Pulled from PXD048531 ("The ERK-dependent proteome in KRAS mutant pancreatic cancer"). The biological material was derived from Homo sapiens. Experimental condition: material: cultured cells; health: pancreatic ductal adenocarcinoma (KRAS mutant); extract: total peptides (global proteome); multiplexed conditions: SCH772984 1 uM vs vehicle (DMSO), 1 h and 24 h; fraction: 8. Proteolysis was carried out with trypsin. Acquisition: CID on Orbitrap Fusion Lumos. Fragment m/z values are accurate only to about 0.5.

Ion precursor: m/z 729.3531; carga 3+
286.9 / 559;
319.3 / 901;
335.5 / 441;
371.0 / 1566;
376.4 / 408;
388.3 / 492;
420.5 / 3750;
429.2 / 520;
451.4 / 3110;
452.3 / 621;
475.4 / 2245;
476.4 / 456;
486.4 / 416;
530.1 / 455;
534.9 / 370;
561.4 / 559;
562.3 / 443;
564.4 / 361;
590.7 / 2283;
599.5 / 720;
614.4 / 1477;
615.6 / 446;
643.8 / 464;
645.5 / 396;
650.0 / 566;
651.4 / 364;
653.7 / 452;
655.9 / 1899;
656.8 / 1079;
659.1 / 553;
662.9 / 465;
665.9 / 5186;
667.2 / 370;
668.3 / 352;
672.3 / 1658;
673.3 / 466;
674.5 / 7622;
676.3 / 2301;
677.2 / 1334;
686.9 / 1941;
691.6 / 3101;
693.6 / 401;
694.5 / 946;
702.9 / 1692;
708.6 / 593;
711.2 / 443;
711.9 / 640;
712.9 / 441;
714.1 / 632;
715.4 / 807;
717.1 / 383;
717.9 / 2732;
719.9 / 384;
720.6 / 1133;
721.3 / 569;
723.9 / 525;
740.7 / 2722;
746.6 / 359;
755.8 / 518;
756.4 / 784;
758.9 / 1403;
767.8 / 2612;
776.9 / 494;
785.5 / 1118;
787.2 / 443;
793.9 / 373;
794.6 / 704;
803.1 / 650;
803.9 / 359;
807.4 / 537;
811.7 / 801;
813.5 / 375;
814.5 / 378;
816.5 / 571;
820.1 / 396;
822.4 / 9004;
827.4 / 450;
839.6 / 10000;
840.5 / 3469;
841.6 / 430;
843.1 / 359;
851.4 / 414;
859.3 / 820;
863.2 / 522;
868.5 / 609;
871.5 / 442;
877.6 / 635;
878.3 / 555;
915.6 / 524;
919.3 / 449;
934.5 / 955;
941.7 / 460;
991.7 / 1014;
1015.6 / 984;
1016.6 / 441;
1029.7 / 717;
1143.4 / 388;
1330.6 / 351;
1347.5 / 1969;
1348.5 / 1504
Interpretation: (+304.21)-AVPPAVPTDDGWDNQNW
Probability: 99%
Modifications: a TMTpro tag on the N-terminus
Mass error: -1.2 ppm
Intensity explained: 30%
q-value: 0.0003
Neutral mass: 2185.037 Da
Ion assignments: b6+ at 839.6, b6++ at 420.5, b6+ isotope at 840.5, y5+ at 676.3, b2+ at 475.4, y11+ at 1347.5, b5++ at 371.0, y11+ isotope at 1348.5, y5+ isotope at 677.2, b16++ at 991.7, b15++ at 934.5, y2+ at 319.3, a6+ at 811.7, y4+ at 561.4, y3-H2O+ at 429.2, b11++ at 662.9, b2+ isotope at 476.4, y7+ at 919.3, b1+ at 376.4, b13++ at 813.5